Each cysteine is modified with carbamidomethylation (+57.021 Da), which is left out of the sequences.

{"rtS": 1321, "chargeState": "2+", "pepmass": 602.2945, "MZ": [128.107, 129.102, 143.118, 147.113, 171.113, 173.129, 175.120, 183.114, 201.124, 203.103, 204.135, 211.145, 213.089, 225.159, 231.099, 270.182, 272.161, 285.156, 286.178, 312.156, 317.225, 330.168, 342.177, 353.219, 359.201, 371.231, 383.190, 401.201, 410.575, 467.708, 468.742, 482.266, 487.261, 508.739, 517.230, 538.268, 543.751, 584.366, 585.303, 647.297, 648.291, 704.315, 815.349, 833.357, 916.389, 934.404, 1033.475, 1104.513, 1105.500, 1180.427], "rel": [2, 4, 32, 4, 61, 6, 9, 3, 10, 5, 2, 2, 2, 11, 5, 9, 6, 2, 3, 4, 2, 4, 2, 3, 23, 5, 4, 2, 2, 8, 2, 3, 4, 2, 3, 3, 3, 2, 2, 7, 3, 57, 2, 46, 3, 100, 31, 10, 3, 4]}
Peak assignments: 175.120 = y1; 359.201 = y3; 487.261 = y4; 647.297 = y5; 704.315 = y6; 833.357 = y7; 934.404 = y8; 467.708 = y8^2+; 1033.475 = y9; 1104.513 = y10; 171.113 = b2; 270.182 = b3; 371.231 = b4; 342.177 = y3-NH3; 815.349 = y7-H2O; 916.389 = y8-H2O; 543.751 = y10-H2O^2+; 353.219 = b4-H2O; 482.266 = b5-H2O; 143.118 = a2; 173.129 = internal VT-CO; 183.114 = internal VT-H2O; 201.124 = internal VT; 203.103 = internal TE-CO; 213.089 = internal TE-H2O; 231.099 = internal TE; 272.161 = internal AVT; 312.156 = internal VTE-H2O; 330.168 = internal VTE; 401.201 = internal AVTE
Possible identities: {"VAVTEGCQPSR": 0.99}
Chemical formula: C48H82N16O18S
Matched intensity: 88%
Cleavages seen: 9 of 10
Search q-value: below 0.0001
From protein: Filamin-B (FLNB, O75369)
Residues: 1320-1330
Organism: Homo sapiens
Order not fixed by the main ion series: P9-S10

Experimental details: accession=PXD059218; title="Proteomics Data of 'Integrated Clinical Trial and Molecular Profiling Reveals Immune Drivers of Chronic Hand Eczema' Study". The biological source of the sample is Homo sapiens. Recorded for this sample: material: skin. The digest was prepared with trypsin. Acquisition details: instrument Orbitrap Exploris 480, fragmentation HCD.